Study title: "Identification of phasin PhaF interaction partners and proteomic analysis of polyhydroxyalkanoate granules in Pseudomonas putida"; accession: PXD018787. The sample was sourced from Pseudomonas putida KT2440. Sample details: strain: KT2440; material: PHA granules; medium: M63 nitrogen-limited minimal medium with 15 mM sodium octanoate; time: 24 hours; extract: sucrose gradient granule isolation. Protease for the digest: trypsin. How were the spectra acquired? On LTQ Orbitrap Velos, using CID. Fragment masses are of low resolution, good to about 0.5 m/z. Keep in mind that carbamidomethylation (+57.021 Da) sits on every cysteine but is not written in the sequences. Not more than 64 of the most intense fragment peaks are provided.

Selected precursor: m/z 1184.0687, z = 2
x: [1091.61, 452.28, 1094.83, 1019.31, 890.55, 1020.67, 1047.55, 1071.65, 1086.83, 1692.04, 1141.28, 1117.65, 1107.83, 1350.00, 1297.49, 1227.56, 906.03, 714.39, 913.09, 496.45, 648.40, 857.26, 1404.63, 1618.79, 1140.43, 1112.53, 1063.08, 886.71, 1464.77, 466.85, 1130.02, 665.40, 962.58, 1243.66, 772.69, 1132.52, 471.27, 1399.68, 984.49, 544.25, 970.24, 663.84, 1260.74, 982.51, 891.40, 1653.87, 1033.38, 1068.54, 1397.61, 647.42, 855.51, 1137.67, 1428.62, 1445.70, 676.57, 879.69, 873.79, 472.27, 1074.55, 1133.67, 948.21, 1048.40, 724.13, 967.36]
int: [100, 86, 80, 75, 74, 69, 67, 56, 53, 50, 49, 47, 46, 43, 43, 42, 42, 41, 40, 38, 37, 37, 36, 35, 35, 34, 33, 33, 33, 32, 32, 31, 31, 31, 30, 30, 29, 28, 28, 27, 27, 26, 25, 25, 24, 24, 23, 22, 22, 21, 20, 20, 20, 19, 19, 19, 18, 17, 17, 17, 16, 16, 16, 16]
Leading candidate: IDKELDAANHQLDEVGEEVSR
Chance of being right: 90%
Modified residues: none
Chemical formula: C98H159N29O39
Error: -5.1 ppm
Share of listed intensity explained: 13%
Bonds covered: 5 of 20
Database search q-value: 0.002
Taxon: Pseudomonas putida
Measured neutral mass: 2366.123 Da
Residues whose order the peaks leave open: I1-D6, A7-N9, L12-V15, G16-R21
Fragment matches: y6 (676.57); b6 (714.39); b10 (1107.83); y10 (1132.52); y10 13C (1133.67); y11 (1260.74); y12 (1397.61); b13-H2O (1445.70); y15 (1653.87); b15 (1692.04)